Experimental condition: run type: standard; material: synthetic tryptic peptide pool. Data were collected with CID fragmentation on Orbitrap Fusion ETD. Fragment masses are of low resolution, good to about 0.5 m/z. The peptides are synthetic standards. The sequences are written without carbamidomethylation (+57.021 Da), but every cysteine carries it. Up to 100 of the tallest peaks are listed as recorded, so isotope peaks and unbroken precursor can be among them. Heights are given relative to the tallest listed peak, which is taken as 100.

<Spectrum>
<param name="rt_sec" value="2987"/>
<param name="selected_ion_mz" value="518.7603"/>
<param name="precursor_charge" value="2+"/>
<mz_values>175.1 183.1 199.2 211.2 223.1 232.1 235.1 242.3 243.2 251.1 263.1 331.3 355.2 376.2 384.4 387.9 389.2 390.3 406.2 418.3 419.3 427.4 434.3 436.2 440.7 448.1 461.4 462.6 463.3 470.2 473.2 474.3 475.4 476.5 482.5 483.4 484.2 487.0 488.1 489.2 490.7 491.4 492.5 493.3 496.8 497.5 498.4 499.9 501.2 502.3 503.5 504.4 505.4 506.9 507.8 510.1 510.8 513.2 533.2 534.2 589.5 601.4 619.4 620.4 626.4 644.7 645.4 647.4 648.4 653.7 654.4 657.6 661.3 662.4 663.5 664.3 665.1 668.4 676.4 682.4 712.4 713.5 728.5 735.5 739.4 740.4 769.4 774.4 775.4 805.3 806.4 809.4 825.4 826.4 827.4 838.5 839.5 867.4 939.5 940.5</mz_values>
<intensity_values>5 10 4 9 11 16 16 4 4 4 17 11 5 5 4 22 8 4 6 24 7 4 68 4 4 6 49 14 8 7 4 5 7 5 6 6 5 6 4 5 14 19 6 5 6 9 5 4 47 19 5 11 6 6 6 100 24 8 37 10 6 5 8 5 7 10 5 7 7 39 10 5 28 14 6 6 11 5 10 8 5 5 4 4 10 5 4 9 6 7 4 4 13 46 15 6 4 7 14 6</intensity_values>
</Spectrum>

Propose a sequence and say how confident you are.
  DFLKDGEGR (confident, 99%)

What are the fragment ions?
y1 (175.1) | y2 (232.1) | a2 (235.1) | b2 (263.1) | y6(2+) (331.3) | b3 (376.2) | y7(2+) (387.9) | y4 (418.3) | y4 13C (419.3) | y8(2+) (461.4) | b4 (504.4) | prec-18(2+) (510.1) | y5 (533.2) | y5 13C (534.2) | b5-18 (601.4) | b5 (619.4) | y6 (661.3) | y6 13C (662.4) | b6 (676.4) | y7 (774.4) | b7 (805.3) | b7 13C (806.4)

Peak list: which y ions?
y1, y2, y4, y5, y6, y7 and y8.